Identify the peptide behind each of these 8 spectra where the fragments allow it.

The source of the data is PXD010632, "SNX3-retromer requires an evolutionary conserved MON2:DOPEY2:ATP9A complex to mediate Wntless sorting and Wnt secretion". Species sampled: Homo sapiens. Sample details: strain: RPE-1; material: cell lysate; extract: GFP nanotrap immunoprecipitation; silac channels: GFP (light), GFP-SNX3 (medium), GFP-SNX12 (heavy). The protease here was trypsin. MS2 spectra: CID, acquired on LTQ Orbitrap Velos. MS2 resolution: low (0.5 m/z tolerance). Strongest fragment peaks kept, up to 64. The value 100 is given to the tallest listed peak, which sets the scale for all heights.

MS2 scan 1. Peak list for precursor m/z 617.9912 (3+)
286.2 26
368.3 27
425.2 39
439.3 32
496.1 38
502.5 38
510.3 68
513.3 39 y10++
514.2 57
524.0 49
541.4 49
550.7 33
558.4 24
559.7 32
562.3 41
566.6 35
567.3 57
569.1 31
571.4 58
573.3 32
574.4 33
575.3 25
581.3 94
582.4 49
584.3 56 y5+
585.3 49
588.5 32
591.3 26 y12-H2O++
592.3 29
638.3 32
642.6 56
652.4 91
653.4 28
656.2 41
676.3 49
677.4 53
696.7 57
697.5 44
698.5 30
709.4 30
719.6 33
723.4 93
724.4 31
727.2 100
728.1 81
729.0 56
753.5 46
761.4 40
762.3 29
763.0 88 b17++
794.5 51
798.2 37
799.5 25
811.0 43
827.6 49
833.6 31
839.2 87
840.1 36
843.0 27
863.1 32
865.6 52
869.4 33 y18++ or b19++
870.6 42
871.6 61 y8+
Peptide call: GGPASVPSSSPGTSVKKPDP
Match probability: 30%
Observed mass: 1850.952 Da

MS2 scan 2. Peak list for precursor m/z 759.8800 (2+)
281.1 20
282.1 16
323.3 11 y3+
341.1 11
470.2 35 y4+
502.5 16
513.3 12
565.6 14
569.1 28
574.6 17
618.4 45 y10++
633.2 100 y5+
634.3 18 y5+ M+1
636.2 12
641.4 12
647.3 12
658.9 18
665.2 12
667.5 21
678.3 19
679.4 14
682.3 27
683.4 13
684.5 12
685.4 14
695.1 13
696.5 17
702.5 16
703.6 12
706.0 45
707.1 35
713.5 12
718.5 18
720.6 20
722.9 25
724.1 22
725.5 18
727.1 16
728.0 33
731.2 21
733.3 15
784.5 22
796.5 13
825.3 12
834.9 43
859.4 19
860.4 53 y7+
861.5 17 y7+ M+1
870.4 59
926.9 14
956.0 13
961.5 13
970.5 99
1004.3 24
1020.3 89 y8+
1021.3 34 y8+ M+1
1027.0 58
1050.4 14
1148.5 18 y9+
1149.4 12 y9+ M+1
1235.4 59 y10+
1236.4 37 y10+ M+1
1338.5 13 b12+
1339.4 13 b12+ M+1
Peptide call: ALVSQC[Carbamidomethyl]NLYM[Oxidation]AAR[Label:13C(6)]
Match probability: 99%
PTMs: carbamidomethylation on C6, oxidation on M10 and a heavy SILAC label on R13
Calculated monoisotopic mass: 1517.7426 Da
Bonds covered: 8 of 12
Observed mass: 1517.745 Da
Stretches of unproven order: A1-V3, N7-L8

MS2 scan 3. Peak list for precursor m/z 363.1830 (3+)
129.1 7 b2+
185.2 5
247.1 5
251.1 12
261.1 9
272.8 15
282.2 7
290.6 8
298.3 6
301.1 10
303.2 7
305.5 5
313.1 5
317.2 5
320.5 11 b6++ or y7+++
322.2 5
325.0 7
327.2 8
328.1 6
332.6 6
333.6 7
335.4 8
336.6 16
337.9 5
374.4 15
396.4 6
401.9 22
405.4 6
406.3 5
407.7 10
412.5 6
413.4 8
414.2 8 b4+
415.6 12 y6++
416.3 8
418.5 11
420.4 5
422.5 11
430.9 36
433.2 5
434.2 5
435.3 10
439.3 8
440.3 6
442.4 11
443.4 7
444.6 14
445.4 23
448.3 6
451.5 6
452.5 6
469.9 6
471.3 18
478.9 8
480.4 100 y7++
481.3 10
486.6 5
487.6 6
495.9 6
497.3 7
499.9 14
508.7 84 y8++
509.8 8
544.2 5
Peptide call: AGERPELC[Carbamidomethyl]R
Match probability: 75%
Observed mass: 1086.527 Da

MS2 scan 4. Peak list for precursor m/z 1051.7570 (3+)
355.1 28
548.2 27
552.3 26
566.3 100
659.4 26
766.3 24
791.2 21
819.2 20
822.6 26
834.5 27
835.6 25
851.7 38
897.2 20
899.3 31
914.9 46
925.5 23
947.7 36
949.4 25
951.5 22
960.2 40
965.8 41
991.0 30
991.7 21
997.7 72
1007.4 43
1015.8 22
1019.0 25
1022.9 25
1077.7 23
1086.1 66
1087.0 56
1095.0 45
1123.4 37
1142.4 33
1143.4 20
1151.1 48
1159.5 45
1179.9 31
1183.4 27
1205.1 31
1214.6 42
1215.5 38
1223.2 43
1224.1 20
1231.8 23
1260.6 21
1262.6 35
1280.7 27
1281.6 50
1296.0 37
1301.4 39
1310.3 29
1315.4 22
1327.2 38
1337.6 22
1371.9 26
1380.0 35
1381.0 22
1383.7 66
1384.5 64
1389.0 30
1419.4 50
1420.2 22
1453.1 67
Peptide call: no peptide assigned
Observed mass: 3152.249 Da

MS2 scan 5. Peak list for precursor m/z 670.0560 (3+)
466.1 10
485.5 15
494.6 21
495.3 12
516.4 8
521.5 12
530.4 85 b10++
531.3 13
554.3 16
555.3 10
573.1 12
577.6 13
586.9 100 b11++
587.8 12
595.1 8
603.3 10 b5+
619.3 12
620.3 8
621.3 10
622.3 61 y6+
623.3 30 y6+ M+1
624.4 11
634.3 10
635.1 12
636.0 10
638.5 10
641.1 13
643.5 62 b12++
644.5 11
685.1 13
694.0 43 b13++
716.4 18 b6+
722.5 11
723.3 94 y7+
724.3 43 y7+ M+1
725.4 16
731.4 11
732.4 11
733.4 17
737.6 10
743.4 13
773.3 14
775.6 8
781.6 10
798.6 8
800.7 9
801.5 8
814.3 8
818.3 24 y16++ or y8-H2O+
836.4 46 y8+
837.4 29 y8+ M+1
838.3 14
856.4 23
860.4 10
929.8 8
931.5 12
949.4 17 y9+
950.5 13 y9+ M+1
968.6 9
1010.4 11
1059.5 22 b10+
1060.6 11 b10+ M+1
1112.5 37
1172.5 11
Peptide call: R[Label:13C(6)]PLMVLGSQALLTPTSADK[Label:2H(4)]
Match probability: 99%
PTMs: a heavy SILAC label on R1 and a SILAC label on K19
Calculated monoisotopic mass: 2007.1432 Da
Bonds covered: 6 of 18
Observed mass: 2007.146 Da
Stretches of unproven order: R1-V5, G7-A10, P14-K19

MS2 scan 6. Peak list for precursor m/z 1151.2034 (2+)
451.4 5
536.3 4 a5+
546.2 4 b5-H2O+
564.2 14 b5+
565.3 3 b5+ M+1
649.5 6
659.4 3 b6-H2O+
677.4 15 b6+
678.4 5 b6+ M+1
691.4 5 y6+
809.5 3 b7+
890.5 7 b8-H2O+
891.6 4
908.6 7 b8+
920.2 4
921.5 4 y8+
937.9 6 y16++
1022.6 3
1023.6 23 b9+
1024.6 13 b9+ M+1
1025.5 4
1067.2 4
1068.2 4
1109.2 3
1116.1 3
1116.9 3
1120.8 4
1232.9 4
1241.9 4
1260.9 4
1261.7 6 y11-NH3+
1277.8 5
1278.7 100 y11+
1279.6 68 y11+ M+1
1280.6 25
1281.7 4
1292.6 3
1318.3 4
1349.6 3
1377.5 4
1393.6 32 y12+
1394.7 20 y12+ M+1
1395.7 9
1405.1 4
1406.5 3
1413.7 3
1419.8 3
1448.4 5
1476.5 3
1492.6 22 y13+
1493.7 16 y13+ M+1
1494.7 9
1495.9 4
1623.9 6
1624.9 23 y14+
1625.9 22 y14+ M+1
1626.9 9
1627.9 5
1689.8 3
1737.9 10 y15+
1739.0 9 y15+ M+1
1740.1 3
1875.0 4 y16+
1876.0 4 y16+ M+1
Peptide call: LISIHIK[Label:2H(4)]VDPLFTELLNGIR[Label:13C(6)]
Match probability: 99%
PTMs: a SILAC label on K7 and a heavy SILAC label on R20
Calculated monoisotopic mass: 2300.3865 Da
Bonds covered: 8 of 19
Observed mass: 2300.392 Da
Stretches of unproven order: L1-I4, P10-F12, T13-E14, L15-R20

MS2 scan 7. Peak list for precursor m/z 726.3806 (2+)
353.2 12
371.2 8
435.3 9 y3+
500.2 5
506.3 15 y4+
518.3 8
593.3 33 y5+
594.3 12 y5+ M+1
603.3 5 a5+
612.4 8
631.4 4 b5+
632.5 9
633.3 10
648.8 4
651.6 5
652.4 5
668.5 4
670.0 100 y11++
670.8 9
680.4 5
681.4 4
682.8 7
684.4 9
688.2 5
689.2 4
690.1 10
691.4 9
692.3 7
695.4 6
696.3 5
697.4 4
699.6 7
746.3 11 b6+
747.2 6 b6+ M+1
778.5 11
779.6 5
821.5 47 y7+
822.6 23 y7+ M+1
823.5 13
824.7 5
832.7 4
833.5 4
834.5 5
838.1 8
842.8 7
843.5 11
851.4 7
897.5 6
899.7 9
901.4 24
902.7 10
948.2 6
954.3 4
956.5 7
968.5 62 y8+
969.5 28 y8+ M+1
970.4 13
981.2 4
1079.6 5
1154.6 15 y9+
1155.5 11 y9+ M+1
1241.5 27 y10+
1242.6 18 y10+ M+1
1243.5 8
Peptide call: LPSE[Carbamidomethyl]FDLSAFLR
Match probability: 90%
PTMs: carbamidomethylation on E4
Calculated monoisotopic mass: 1450.7456 Da
Bonds covered: 9 of 11
Observed mass: 1450.747 Da
Stretches of unproven order: F10-R12

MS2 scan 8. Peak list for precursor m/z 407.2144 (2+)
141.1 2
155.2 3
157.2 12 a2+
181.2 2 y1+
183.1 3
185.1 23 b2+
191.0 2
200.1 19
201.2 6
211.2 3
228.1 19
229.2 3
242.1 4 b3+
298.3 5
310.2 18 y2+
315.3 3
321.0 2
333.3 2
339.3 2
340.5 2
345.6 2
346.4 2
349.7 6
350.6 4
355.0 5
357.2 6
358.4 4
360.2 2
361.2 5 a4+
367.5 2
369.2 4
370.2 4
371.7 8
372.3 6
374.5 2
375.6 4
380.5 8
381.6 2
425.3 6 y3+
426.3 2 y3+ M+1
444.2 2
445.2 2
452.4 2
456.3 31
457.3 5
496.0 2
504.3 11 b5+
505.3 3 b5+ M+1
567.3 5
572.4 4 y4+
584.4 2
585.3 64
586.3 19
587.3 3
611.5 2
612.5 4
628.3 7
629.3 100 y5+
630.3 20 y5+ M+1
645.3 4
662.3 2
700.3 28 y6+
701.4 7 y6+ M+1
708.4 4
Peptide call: IAGFDER[Label:13C(6)]
Match probability: 99%
PTMs: a heavy SILAC label on R7
Calculated monoisotopic mass: 812.4124 Da
Bonds covered: 6 of 6
Observed mass: 812.414 Da
Stretches of unproven order: none